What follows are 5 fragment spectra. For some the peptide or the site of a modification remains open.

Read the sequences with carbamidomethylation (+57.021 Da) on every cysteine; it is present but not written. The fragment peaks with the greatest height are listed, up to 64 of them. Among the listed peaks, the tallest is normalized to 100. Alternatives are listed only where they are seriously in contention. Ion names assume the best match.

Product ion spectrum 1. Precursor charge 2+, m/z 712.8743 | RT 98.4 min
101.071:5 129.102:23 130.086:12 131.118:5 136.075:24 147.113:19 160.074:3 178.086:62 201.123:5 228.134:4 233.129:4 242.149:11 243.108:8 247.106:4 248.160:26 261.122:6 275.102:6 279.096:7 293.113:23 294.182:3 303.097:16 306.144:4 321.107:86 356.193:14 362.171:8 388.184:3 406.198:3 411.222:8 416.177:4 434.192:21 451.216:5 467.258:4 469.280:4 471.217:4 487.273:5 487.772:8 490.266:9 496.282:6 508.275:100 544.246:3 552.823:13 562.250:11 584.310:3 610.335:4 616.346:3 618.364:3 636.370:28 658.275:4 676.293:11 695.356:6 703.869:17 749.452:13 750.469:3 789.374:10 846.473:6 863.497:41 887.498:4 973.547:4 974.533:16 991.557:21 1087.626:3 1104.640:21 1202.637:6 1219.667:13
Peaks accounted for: Imm-Q 101.071, y1-H2O+ 129.102, y1-NH3+ 130.086, Imm-Y 136.075, y1+ 147.113, a1+ 178.086, internal NL 228.134, internal PY-CO 233.129, internal LQ 242.149, internal QN 243.108, y2+ 248.160, internal PY 261.122, a2+ 293.113, b2-H2O+ 303.097, b2+ 321.107, internal LQN 356.193, internal PYT 362.171, a3+ 406.198, y3+ 411.222, b3-H2O+ 416.177, b3+ 434.192, internal DLQN 471.217, y8-H2O++ 487.273, y8-NH3++ 487.772, y4-H2O+ 490.266, y8++ 496.282, y4+ 508.275, y9++ 552.823, b4+ 562.250, y10++ 610.335, y5-H2O+ 618.364, y5+ 636.370, b5+ 676.293, precursor-H2O++ 703.869, y6+ 749.452, b6+ 789.374, y7-NH3+ 846.473, y7+ 863.497, y8-H2O+ 973.547, y8-NH3+ 974.533, y8+ 991.557, y9+ 1104.640, y10-NH3+ 1202.637, y10+ 1219.667
Assignment: (+42.01)-YDLQNLKPYTK [firm]
Mods: acetylation on the N-terminus
From protein: Receptor-type tyrosine-protein phosphatase C (PTPRC, P08575)
Position in protein: 444-454

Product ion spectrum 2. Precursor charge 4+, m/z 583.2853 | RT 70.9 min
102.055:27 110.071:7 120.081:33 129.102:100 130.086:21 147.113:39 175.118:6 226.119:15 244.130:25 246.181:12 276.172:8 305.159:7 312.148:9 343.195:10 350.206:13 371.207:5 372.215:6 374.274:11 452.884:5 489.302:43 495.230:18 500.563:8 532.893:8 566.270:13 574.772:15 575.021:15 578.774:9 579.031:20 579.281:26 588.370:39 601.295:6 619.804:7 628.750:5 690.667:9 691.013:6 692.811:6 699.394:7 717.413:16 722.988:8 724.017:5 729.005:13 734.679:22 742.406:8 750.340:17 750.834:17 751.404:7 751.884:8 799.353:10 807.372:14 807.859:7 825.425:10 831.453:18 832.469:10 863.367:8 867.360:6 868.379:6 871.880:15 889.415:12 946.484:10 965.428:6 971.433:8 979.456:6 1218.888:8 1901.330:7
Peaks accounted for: Imm-E 102.055, Imm-H 110.071, Imm-F 120.081, y1-H2O+ 129.102, y1-NH3+ 130.086, y1+ 147.113, b2-NH3+ 226.119, internal DK 244.130, y2+ 246.181, b5++ 312.148, internal VDK 343.195, y6-H2O++ 350.206, y3+ 374.274, y4+ 489.302, b4+ 495.230, b12+++ 500.563, precursor-NH3++++ 579.031, precursor-NH3++++ 13C 579.281, y5+ 588.370, y6+ 717.413, y18+++ 734.679, b12++ 750.340, y7+ 831.453, b14-NH3++ 863.367, b7+ 867.360, b14++ 871.880, y8+ 946.484
Assignment: KNN(+0.98)HQEDKIEFDNEVDKVK [tentative] or KN(+0.98)NHQEDKIEFDNEVDKVK [tentative]
These differ only in where the modification sits.
From protein: Receptor-type tyrosine-protein phosphatase C (PTPRC, P08575)
Position in protein: 1238-1256

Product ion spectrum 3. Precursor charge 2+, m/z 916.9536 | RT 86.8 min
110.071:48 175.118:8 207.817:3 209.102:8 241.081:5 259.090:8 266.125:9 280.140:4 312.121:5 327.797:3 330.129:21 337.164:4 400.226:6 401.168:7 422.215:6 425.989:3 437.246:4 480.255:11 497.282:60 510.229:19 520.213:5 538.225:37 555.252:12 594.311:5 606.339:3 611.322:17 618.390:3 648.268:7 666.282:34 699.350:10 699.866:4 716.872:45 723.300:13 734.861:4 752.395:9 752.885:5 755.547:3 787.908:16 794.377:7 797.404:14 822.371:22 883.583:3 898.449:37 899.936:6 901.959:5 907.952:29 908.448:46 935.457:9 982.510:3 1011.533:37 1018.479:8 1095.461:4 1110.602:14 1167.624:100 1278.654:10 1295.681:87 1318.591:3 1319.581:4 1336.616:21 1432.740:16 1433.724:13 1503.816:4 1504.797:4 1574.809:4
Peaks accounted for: Imm-H 110.071, y1+ 175.118, internal AH 209.102, b2-H2O+ 241.081, b2+ 259.090, internal HQ 266.125, internal AAH 280.140, b3-H2O+ 312.121, b3+ 330.129, internal AHQ 337.164, y3+ 400.226, b4+ 401.168, internal HQGV 422.215, y4-NH3+ 480.255, y4+ 497.282, a5+ 510.229, b5-H2O+ 520.213, b5+ 538.225, y5+ 611.322, b6-H2O+ 648.268, b6+ 666.282, y12++ 716.872, b7+ 723.300, y13++ 752.395, y14++ 787.908, a8+ 794.377, y6+ 797.404, b8+ 822.371, y7+ 898.449, precursor-H2O++ 907.952, precursor-NH3++ 908.448, b9+ 935.457, y8+ 1011.533, y9+ 1110.602, y10+ 1167.624, y11-NH3+ 1278.654, y11+ 1295.681, b12+ 1336.616, y12+ 1432.740, y14+ 1574.809
Assignment: (+42.01)-SEAAHQGVITWNPPQR [firm]
Mods: acetylation on the N-terminus
From protein: Receptor-type tyrosine-protein phosphatase C (PTPRC, P08575)
Position in protein: 402-417

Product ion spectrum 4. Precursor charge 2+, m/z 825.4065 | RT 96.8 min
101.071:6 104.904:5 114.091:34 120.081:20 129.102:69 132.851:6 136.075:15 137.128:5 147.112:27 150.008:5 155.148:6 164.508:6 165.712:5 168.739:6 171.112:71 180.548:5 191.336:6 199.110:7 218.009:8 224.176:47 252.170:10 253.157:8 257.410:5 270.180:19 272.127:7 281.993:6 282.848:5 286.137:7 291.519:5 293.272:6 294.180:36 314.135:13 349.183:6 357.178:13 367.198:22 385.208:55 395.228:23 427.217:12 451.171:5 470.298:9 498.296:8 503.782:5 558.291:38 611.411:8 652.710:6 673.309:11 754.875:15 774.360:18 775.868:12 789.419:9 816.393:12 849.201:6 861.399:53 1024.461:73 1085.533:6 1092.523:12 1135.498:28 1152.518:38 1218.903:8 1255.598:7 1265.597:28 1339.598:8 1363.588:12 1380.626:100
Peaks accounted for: Imm-Q 101.071, a1+ 114.091, Imm-F 120.081, y1-H2O+ 129.102, Imm-Y 136.075, y1+ 147.112, b2-H2O+ 252.170, b2-NH3+ 253.157, b2+ 270.180, y2+ 294.180, internal DLQ 357.178, b3-H2O+ 367.198, b3+ 385.208, y3+ 395.228, a4+ 470.298, b4+ 498.296, y4+ 558.291, y5+ 673.309, y12++ 754.875, y6+ 774.360, b6+ 789.419, precursor-H2O++ 816.393, y7+ 861.399, y8+ 1024.461, b9+ 1092.523, y9-NH3+ 1135.498, y9+ 1152.518, b10+ 1255.598, y10+ 1265.597, b11-NH3+ 1339.598, y11-NH3+ 1363.588, y11+ 1380.626
Assignment: (+42.01)-VKDLQYSTDYTFK [firm]
Mods: acetylation on the N-terminus
From protein: Receptor-type tyrosine-protein phosphatase C (PTPRC, P08575)
Position in protein: 541-553

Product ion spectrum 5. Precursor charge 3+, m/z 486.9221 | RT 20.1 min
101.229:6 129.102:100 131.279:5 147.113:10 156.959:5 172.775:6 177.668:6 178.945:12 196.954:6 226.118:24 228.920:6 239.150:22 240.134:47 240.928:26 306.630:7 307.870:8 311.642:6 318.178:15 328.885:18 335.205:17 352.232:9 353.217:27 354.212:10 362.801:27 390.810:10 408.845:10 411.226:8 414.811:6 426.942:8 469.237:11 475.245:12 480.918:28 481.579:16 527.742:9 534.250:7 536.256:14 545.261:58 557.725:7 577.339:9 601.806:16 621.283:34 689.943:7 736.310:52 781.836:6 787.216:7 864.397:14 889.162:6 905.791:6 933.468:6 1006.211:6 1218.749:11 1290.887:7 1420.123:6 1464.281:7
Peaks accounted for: y1-H2O+ 129.102, y1+ 147.113, internal PQ 226.118, b2-H2O+ 239.150, b2-NH3+ 240.134, y3+ 318.178, b3-H2O+ 352.232, b3-NH3+ 353.217, internal PQK 354.212, b7-NH3++ 411.226, internal PQKN(+0.98) 469.237, precursor-H2O+++ 480.918, y5+ 534.250, y10-H2O++ 536.256, y10++ 545.261, y11++ 601.806, y6+ 621.283, y7+ 736.310, y8+ 864.397
Assignment: QKLPQKN(+0.98)SSEGNK [firm]
Mods: deamidation on N7
From protein: Receptor-type tyrosine-protein phosphatase C (PTPRC, P08575)
Position in protein: 1146-1158

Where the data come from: The origin of the sample is Homo sapiens. Protease: trypsin. Method used for fragmentation: HCD.